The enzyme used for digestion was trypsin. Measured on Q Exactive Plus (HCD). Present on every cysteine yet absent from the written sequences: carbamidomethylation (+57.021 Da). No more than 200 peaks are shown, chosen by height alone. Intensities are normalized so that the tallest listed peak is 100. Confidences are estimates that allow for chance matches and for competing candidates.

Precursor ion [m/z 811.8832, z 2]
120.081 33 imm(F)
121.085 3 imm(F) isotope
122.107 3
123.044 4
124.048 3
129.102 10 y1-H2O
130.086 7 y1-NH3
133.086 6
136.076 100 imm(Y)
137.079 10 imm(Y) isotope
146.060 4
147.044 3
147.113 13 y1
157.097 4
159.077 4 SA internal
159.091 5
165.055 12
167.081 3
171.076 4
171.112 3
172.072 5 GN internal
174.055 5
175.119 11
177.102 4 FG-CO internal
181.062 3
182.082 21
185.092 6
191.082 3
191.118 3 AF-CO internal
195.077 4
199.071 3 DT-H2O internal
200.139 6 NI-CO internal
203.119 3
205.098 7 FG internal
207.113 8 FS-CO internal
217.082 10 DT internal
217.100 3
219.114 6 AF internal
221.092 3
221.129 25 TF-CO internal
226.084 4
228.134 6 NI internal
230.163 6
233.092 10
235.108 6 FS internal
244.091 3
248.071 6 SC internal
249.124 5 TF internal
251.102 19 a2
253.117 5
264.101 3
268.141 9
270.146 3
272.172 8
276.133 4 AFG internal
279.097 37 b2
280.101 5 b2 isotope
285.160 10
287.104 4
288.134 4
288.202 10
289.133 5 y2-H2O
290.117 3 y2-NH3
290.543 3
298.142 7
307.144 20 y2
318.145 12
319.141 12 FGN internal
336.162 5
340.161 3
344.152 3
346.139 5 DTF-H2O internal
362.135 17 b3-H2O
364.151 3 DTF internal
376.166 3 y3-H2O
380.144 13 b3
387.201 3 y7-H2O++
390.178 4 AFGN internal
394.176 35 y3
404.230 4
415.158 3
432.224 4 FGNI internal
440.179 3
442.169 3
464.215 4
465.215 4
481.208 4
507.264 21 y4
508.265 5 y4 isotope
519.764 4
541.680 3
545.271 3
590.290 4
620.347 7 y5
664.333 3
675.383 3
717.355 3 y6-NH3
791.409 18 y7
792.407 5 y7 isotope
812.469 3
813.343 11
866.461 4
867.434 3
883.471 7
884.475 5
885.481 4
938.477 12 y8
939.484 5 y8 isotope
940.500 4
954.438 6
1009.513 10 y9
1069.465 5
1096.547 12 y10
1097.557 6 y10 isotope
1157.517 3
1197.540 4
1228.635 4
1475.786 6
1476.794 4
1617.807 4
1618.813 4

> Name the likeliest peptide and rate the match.
YDTFSAFGNILSCK
Confidence: 0.99

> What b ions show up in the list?
b2 and b3.

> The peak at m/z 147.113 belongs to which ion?
m/z 147.113 is labelled y1, which refers to the last residue (K), charge 1+.

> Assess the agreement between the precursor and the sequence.
Referenced to the computed m/z of 811.8796, the error is +4.4 ppm.

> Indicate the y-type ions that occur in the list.
y1, y2, y3, y4, y5, y7, y8, y9 and y10.